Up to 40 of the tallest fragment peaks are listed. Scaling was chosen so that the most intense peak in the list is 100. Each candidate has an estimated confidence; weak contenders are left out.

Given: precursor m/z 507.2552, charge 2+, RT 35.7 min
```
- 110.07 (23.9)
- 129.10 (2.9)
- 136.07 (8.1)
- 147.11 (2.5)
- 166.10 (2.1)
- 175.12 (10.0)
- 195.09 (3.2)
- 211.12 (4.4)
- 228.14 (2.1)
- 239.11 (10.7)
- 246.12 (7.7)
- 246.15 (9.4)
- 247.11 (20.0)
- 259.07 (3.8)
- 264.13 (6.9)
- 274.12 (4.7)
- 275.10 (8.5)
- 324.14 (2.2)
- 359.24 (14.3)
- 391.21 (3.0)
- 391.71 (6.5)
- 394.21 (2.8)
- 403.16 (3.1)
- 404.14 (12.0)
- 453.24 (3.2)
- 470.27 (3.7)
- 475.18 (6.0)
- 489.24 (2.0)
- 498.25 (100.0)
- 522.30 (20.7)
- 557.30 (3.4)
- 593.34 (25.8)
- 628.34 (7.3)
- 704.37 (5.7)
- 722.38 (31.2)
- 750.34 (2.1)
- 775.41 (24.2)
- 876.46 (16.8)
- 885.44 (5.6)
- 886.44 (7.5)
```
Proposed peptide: QYEAYLAR
Chance of being right: 99%
Modifications: none; Elemental formula: C46H68N12O14; Theoretical neutral mass: 1012.4978 Da; Bonds covered: 7 of 7; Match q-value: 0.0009; Neutral mass: 1012.496 Da; Residues the ladder does not order: none
Peaks accounted for:
136.07 immonium Y
175.12 y1
228.14 y2-H2O
246.15 y2
264.13 a2
274.12 b2-H2O
275.10 b2-NH3
359.24 y3
403.16 b3-H2O
404.14 b3-NH3
475.18 b4-NH3
498.25 p-H2O^2
522.30 y4
593.34 y5
704.37 y6-H2O
722.38 y6
750.34 b6-H2O
885.44 y7

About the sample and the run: Organisms in this study: Yarrowia lipolytica and Rhodotorula toruloides. Conditions of this sample: strain: IFO0880; material: cells; method: label-free data-dependent acquisition, Orbitrap Fusion Lumos. Digestion enzyme: trypsin. Fragmentation type: HCD.